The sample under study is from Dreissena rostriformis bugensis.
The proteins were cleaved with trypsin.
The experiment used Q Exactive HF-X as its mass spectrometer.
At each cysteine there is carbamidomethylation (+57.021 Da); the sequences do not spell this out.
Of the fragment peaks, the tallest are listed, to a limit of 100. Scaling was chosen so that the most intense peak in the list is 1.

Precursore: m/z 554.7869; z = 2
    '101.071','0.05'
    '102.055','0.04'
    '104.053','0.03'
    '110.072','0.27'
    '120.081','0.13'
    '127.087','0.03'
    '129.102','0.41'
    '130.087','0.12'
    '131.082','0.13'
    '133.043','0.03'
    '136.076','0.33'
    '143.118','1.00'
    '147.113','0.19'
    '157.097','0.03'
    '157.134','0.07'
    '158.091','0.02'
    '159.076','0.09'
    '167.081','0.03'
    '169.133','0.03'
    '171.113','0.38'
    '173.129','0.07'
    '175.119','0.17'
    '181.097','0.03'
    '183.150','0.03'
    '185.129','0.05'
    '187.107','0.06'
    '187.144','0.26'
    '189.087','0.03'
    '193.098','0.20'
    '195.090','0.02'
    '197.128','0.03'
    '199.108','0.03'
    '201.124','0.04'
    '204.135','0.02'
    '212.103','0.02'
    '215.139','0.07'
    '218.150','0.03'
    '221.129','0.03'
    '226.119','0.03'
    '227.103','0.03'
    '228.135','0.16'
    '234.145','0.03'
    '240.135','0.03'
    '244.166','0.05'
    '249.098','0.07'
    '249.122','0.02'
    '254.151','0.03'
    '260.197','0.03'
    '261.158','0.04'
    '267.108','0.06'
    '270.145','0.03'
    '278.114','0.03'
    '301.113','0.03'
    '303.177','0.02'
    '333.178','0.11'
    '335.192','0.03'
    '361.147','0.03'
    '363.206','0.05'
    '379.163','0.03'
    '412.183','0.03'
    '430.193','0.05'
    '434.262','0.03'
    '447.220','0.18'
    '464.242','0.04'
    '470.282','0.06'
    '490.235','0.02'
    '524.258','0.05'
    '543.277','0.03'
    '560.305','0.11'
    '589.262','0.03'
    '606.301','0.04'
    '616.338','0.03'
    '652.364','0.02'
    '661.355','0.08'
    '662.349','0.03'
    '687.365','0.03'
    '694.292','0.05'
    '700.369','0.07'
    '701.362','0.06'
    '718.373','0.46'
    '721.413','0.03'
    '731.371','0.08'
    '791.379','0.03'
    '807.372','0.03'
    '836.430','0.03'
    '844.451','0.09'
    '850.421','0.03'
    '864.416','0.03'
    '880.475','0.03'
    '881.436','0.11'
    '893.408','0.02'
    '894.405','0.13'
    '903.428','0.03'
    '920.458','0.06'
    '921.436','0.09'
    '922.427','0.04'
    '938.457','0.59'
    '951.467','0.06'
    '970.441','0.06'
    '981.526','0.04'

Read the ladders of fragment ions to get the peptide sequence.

For precursor m/z 554.7869 and charge 2+: neutral mass 1107.559 Da.

y series, reading in from the C-terminus, initial value water plus a proton (19.018):
y1 147.113: +128.095 = K
y 333.178: +186.065 = a gap consistent with W, or A + D, or E + G
y 447.220: +114.042 = N
y 560.305: +113.085 = L/I
y 661.355: +101.050 = T
y 718.373: +57.018 = G
y 881.436: +163.063 = Y
y 938.457: +57.021 = G
Gap between the last y ion and the whole peptide (MH+): 170.11 = a gap consistent with A + V, or G + L/I

b-ion series, N-terminus onward, starting at 1.007 (a proton):
b2 171.113: +170.106 = a gap consistent with A + V, or G + L/I
b3 228.135: +57.022 = G
b 662.349: +434.214 = an open gap

Putting the steps together: [gap 170.106]GYGTLN[gap 186.065]K. This is not a full sequence. Each L may be isoleucine.

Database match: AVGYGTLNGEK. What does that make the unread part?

AV accounts for the 170.106 gap (calc. 170.106).
GE accounts for the 186.065 gap (calc. 186.064).
Its calculated mass is 1107.556 Da, and the precursor gives 1107.559.

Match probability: 99%
Assignments:
a2: 143.12
y9: 938.46
y7: 718.37
y1-H2O: 129.10
b2: 171.11
imm. Y: 136.08
int(TL-CO): 187.14
y1: 147.11
y4: 447.22
b3: 228.14
int(GT-CO): 131.08
y1-NH3: 130.09
y5: 560.31
y3: 333.18
y8: 881.44
y9-NH3: 921.44
int(GT): 159.08
y6: 661.36
int(TL): 215.14
y7-H2O: 700.37
y4-NH3: 430.19
imm. E: 102.06
y5-NH3: 543.28
int(VG): 157.10
int(GYGT): 379.16
int(NGE): 301.11
int(GYG): 278.11
b7: 662.35
int(TL-H2O): 197.13
y8-NH3: 864.42